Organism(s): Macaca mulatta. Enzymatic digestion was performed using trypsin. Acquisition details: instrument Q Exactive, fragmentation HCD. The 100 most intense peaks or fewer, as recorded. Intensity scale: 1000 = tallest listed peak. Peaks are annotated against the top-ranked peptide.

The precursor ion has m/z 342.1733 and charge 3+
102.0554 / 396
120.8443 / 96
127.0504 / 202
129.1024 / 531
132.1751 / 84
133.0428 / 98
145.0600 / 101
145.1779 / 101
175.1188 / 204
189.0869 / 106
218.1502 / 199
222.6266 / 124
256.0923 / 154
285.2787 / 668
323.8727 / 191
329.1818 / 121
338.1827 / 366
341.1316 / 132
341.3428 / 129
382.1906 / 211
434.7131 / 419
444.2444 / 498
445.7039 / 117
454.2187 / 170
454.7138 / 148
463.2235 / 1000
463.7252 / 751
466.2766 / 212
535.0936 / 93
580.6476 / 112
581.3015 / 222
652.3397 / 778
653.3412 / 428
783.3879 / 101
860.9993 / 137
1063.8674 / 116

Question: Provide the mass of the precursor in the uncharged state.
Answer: 1023.498 Da, calculated as (m/z − 1.00728) × 3.

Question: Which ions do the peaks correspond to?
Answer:
imm. E	102.0554
int GS-H2O	127.0504
a2	129.1024
int GS	145.0600
y1	175.1188
y2	338.1827
y6-H2O++	382.1906
y7++	434.7131
y8-H2O++	454.2187
y8-NH3++	454.7138
y8++	463.2235
y8++ isotope	463.7252
y3	466.2766
y4	581.3015
y5	652.3397
y5 isotope	653.3412

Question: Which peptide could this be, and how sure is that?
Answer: {"VGSEADKYR": "99%"}

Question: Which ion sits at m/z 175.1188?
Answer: Peak at m/z 175.1188, assigned y1: the last residue (R), charge 1+.

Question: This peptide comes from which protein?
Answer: Fibrinogen gamma chain (EGK_16177, F6UYY8), residues 293 to 301; the same sequence is also encoded elsewhere (other genes: 1).

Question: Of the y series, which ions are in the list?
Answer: y1, y2, y3, y4, y5, y7 and y8.

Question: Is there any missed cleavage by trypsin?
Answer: 1 (after K7).